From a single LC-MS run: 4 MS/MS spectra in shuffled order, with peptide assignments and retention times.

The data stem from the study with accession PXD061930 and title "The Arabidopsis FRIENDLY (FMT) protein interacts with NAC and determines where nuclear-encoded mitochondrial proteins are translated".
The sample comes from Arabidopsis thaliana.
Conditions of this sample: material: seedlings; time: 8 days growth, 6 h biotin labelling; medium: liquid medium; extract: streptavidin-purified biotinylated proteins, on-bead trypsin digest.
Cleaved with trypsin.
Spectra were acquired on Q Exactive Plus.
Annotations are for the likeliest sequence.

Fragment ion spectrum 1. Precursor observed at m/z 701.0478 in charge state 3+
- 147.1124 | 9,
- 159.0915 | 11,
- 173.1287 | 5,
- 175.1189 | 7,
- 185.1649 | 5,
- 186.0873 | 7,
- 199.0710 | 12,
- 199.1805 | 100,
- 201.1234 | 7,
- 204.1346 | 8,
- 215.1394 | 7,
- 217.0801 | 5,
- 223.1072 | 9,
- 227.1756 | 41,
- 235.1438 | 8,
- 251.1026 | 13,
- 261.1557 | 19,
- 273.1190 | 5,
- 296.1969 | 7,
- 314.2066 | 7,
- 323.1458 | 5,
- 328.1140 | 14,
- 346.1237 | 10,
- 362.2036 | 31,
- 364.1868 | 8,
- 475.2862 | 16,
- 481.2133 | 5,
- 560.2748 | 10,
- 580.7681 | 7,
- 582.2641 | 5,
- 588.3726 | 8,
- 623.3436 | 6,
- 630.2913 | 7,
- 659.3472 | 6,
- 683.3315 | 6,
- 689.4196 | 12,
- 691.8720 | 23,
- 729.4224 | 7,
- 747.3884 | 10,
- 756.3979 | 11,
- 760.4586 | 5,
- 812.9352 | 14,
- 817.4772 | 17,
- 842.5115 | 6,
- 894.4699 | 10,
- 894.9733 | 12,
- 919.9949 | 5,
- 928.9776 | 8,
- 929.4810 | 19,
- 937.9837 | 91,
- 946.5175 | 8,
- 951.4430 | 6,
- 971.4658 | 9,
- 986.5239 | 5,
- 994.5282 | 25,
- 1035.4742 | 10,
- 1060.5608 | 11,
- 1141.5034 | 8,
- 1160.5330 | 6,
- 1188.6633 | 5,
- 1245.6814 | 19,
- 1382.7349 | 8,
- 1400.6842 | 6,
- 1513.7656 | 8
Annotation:
m/z 147.1124: y1
m/z 173.1287: internal LS-CO
m/z 199.1805: a2
m/z 201.1234: internal LS
m/z 204.1346: y2
m/z 215.1394: internal TL
m/z 223.1072: internal SY-CO
m/z 227.1756: b2
m/z 251.1026: internal SY
m/z 261.1557: y3
m/z 296.1969: b3-H2O
m/z 314.2066: b3
m/z 362.2036: y4
m/z 364.1868: internal LSY
m/z 475.2862: y5
m/z 588.3726: y6
m/z 623.3436: y13²⁺
m/z 689.4196: y7
m/z 691.8720: y14²⁺
m/z 747.3884: y15-H2O²⁺
m/z 756.3979: y15²⁺
m/z 760.4586: y8
m/z 812.9352: y16²⁺
m/z 817.4772: y9
m/z 894.4699: y17²⁺
m/z 894.9733: y17²⁺ 13C
m/z 928.9776: y18-H2O²⁺
m/z 937.9837: y18²⁺
m/z 946.5175: y10
m/z 994.5282: y19²⁺
m/z 1060.5608: y11
m/z 1188.6633: y12
m/z 1245.6814: y13
m/z 1382.7349: y14
m/z 1513.7656: b14
Top hit: ILSYIEHGKNEGATLLTGGK
Confidence in the match: high
Eluted at 101.5 min

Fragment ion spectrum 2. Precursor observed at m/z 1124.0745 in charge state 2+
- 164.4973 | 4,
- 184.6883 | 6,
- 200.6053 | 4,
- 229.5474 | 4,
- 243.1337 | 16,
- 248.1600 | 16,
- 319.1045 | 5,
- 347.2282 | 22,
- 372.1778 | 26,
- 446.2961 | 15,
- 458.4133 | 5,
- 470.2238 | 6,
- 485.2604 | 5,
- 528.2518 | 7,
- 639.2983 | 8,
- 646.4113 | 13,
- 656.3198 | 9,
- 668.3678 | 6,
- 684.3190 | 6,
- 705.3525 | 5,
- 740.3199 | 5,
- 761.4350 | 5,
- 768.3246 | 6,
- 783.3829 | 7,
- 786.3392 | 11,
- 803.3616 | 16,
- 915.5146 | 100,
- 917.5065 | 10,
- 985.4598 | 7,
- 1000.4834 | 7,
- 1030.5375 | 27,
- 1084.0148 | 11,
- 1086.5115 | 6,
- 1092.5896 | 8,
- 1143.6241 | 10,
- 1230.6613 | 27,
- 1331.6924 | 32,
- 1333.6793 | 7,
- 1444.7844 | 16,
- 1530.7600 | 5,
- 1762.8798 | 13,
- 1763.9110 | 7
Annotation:
m/z 243.1337: b2
m/z 248.1600: y2
m/z 319.1045: internal GNM(ox)
m/z 347.2282: y3
m/z 372.1778: b3
m/z 446.2961: y4
m/z 470.2238: internal PGDSI
m/z 485.2604: b4
m/z 639.2983: b6-NH3
m/z 646.4113: y6
m/z 656.3198: b6
m/z 761.4350: y7
m/z 786.3392: b7-NH3
m/z 803.3616: b7
m/z 915.5146: y9
m/z 1030.5375: y10
m/z 1086.5115: b10-H2O
m/z 1143.6241: y11
m/z 1230.6613: y12
m/z 1331.6924: y13
m/z 1444.7844: y14
m/z 1762.8798: y17
Top hit: LEELGNM(ox)LTSLDPGDSIVVTK
Confidence in the match: high
Eluted at 125.9 min

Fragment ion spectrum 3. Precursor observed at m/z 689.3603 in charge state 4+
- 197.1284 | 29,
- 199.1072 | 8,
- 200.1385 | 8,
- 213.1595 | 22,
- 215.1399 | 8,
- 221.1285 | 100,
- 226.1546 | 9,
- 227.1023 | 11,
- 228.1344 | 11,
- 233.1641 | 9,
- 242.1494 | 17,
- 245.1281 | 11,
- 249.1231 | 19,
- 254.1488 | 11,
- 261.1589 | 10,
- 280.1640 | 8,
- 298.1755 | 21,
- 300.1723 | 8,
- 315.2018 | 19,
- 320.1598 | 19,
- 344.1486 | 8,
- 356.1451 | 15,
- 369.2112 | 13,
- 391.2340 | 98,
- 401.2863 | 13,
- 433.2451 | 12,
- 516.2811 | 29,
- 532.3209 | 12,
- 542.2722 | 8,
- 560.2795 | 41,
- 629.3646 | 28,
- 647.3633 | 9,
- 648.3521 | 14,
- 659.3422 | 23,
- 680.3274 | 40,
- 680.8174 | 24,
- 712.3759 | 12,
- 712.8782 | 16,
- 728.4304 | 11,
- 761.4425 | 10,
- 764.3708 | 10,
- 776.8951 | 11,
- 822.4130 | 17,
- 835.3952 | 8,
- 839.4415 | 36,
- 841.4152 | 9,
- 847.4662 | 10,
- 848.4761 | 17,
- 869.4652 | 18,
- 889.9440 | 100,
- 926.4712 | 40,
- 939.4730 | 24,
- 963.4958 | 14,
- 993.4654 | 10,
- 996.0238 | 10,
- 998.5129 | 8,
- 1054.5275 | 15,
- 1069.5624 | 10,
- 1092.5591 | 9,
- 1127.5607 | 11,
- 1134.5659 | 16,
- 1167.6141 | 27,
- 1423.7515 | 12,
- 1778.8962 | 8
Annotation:
m/z 200.1385: y2-H2O
m/z 221.1285: a2
m/z 249.1231: b2
m/z 298.1755: y3-NH3
m/z 315.2018: y3
m/z 320.1598: internal TAF
m/z 356.1451: internal PEE
m/z 369.2112: internal PVTA
m/z 433.2451: internal TAFI
m/z 516.2811: internal PVTAF
m/z 629.3646: internal PVTAFI
m/z 712.3759: y13²⁺
m/z 712.8782: y13²⁺ 13C
m/z 776.8951: y14²⁺
m/z 841.4152: y15²⁺
m/z 869.4652: y8
m/z 889.9440: y16²⁺
m/z 939.4730: y17²⁺
m/z 996.0238: y18²⁺
m/z 998.5129: y9
m/z 1069.5624: y19²⁺
m/z 1127.5607: y10
m/z 1423.7515: y13
m/z 1778.8962: y16
Top hit: TFPVTAFIVPEEPAKEEPAKEEPAK
Confidence in the match: high
Eluted at 105.5 min

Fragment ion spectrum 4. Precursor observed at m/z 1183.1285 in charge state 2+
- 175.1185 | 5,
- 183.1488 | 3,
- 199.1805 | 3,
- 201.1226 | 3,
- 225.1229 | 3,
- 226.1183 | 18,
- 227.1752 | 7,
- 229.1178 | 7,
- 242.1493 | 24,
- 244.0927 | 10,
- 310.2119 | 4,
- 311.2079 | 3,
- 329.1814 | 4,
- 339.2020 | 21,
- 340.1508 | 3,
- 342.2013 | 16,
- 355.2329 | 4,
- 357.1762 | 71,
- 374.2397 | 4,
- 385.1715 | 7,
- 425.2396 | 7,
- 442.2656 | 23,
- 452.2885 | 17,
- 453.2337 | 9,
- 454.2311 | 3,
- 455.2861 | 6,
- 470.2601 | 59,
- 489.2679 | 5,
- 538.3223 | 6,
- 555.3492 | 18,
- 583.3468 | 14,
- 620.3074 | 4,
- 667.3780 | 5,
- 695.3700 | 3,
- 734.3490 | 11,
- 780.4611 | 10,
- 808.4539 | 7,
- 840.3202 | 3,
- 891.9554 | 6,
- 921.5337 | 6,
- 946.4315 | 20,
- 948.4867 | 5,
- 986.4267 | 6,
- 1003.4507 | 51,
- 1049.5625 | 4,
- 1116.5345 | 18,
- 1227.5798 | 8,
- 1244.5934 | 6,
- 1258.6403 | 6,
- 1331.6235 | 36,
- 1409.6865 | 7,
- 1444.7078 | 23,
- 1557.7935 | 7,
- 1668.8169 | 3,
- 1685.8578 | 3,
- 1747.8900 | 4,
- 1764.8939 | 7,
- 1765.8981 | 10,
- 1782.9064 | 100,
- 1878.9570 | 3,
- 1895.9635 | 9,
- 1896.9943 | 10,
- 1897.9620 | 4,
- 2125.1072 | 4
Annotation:
m/z 199.1805: internal IL-CO
m/z 201.1226: internal IS
m/z 225.1229: b2-NH3
m/z 226.1183: internal PQ
m/z 227.1752: internal IL
m/z 229.1178: internal DI
m/z 242.1493: b2
m/z 244.0927: internal QD
m/z 329.1814: a3
m/z 339.2020: internal LPQ
m/z 340.1508: b3-NH3
m/z 342.2013: internal DIL
m/z 355.2329: internal QII
m/z 357.1762: b3
m/z 374.2397: y3
m/z 442.2656: a4
m/z 452.2885: internal ILPQ
m/z 453.2337: b4-NH3
m/z 470.2601: b4
m/z 489.2679: y4
m/z 555.3492: a5
m/z 583.3468: b5
m/z 620.3074: y5
m/z 667.3780: internal PQIISQ
m/z 734.3490: y6
m/z 780.4611: a7
m/z 808.4539: b7
m/z 891.9554: y16²⁺
m/z 921.5337: b8
m/z 946.4315: y8
m/z 986.4267: y9-NH3
m/z 1003.4507: y9
m/z 1116.5345: y10
m/z 1244.5934: y11
m/z 1331.6235: y12
m/z 1444.7078: y13
m/z 1557.7935: y14
m/z 1668.8169: y15-NH3
m/z 1685.8578: y15
m/z 1764.8939: y16-H2O
m/z 1765.8981: y16-H2O 13C
m/z 1782.9064: y16
m/z 1878.9570: y17-NH3
Top hit: LQDILPQIISQLGPDNMDNLK
Confidence in the match: high
Eluted at 137.6 min